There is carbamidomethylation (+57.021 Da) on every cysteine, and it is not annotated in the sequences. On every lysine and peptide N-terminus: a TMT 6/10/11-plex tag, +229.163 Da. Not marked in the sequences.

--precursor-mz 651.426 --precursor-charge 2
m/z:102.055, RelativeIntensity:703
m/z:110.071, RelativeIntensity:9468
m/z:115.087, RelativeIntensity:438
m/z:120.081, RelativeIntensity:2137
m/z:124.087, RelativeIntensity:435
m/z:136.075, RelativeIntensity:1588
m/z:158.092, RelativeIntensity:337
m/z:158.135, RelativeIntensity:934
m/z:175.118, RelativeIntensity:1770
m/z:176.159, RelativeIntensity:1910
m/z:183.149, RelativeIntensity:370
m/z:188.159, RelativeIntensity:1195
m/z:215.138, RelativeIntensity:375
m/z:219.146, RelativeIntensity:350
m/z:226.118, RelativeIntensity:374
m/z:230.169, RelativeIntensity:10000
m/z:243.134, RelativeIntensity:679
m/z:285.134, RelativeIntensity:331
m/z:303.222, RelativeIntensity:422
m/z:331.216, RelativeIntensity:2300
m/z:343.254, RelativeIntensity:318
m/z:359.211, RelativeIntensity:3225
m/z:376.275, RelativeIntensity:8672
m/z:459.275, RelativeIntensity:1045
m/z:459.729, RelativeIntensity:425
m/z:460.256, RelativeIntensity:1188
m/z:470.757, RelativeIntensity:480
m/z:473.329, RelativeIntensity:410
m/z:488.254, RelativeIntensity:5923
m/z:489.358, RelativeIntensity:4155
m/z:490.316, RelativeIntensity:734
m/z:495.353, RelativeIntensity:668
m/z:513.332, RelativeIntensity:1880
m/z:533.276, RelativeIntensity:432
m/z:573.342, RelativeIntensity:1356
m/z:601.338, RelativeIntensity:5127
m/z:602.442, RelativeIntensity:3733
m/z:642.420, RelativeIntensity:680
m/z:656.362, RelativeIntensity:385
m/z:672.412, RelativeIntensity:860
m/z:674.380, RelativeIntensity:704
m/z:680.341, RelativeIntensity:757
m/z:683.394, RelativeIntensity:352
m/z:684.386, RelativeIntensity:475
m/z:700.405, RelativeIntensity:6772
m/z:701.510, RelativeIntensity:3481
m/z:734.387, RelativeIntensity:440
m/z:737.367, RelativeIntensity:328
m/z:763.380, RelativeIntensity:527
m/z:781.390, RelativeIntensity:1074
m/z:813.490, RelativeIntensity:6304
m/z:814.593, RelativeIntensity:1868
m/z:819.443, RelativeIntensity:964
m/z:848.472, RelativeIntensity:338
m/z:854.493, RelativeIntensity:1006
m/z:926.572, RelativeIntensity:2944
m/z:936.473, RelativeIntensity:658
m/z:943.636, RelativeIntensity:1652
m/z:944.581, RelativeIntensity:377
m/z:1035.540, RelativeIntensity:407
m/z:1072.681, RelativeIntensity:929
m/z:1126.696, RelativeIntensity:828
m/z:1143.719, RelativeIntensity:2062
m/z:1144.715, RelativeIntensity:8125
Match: EEIVLIK
Certainty: 50%
Other contenders: EELVLLK [50%]
I/L variants: identical fragment masses.
Annotation for the first candidate: y1+ = 376.275, y2+ = 489.358, y3+ = 602.442, y4+ = 701.510, y5+ = 814.593, y6+ = 943.636, b1+ = 359.211, b2+ = 488.254, b3+ = 601.338, b4+ = 700.405, b5+ = 813.490, b6+ = 926.572, a1+ = 331.216, a2+ = 460.256, a3+ = 573.342, a4+ = 672.412, precursor-H2O++ = 642.420, internal EI-CO = 215.138, internal EI = 243.134, Imm-E = 102.055, cleaved tag = 230.169

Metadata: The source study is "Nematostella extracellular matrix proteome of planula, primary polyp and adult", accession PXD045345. The analysed material came from Nematostella vectensis. Proteins were cut into peptides with trypsin. Mass spectrometer: Q Exactive.